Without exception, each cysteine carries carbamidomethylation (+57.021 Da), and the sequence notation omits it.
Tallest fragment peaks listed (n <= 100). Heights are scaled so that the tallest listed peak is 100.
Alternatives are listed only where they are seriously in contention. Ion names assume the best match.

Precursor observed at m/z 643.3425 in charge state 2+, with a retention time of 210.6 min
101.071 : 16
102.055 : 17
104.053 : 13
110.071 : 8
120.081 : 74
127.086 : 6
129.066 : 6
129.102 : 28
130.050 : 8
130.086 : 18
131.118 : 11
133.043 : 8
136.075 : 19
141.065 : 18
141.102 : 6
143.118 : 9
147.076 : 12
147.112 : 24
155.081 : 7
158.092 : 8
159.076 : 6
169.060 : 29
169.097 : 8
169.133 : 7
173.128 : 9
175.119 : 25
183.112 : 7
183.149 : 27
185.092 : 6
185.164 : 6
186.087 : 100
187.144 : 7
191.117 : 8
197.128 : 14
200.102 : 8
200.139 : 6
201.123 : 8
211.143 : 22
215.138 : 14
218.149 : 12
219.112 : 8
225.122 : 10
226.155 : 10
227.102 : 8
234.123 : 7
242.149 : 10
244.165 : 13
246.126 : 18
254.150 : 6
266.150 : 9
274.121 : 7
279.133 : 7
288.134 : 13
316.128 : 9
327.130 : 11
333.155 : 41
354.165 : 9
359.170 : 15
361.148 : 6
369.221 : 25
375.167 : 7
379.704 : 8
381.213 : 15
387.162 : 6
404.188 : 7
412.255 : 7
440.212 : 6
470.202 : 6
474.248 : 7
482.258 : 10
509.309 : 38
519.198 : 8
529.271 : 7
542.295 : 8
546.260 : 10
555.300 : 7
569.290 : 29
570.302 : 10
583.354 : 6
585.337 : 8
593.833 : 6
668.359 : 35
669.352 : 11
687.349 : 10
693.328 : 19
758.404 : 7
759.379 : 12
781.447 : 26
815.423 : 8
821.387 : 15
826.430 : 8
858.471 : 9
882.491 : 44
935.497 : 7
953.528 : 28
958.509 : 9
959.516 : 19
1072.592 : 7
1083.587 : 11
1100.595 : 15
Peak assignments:
147.112 y1
218.149 y2
381.213 y3
482.258 y4
569.290 y5
668.359 y6
781.447 y7
882.491 y8
953.528 y9
1100.595 y10
186.087 b2
333.155 b3
404.188 b4
129.102 y1-18
130.086 y1-17
200.139 y2-18
201.123 y2-17
169.060 b2-17
316.128 b3-17
387.162 b4-17
158.092 a2
187.144 internal TL-28
191.117 internal FA-28
197.128 internal TL-18
215.138 internal TL
219.112 internal FA
120.081 immonium F
136.075 immonium Y
Peptide call: ANFATLVSTYAK
Chance of being right: 0.99
Modified residues: none | Molecular formula: C59H92N14O18 | Calculated monoisotopic mass: 1284.6714 Da | Share of listed intensity explained: 46% | Backbone bonds with an ion: 10 of 11 | Protein: General transcription and DNA repair factor IIH helicase subunit XPD (ERCC2, P18074) | Protein positions: 401-412 | Taxon: Homo sapiens | Measured neutral mass: 1284.670 Da

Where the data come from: The material is from Homo sapiens. Conditions of this sample: strain: K562; treatment: none (nuclear proteome); extract: nuclear extract, FASP digest; method: label-free, SAX fractionation; fraction: SAX pH 11. The fragmentation method was HCD.